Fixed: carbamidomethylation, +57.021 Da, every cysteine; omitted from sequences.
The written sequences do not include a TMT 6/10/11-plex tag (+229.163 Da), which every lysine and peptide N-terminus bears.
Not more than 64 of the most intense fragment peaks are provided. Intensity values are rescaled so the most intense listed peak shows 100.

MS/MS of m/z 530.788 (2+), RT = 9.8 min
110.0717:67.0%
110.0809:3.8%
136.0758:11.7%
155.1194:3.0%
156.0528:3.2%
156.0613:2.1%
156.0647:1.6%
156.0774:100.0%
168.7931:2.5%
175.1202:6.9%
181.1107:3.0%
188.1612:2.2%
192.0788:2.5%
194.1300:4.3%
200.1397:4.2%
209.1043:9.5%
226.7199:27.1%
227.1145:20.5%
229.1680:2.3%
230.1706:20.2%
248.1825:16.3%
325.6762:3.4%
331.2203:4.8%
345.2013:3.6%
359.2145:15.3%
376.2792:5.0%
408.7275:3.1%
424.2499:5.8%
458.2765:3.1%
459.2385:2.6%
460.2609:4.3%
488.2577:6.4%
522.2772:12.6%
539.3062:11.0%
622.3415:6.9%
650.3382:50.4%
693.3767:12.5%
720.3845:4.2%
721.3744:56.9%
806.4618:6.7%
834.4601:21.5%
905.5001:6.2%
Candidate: EYQALAH
Estimated probability: 90%
Competing matches: none
Mods: only the fixed ones
Molecular formula: C45[13C]4H74N11[15N]O14
Theoretical neutral mass: 1059.5552 Da
Cleavages seen: 6 of 6
Measured neutral mass: 1059.561 Da
Annotation:
ion	m/z
y1	156.0774
y2	227.1145
b1	359.2145
b2	522.2772
b3	650.3382
b4	721.3744
b5	834.4601
b6	905.5001
y2-H2O	209.1043
a1	331.2203
a3	622.3415
a4	693.3767
a5	806.4618
immonium H	110.0717
immonium Y	136.0758
cleaved tag	230.1706

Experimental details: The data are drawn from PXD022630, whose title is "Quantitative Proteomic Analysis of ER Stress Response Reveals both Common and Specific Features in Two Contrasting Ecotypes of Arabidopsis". Sample species: Arabidopsis thaliana. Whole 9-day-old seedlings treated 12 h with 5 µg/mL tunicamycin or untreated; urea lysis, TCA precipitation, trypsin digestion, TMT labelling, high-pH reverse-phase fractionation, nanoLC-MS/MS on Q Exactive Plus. The sample: material: whole seedlings. The proteins were cleaved with trypsin. Fragmentation method: HCD.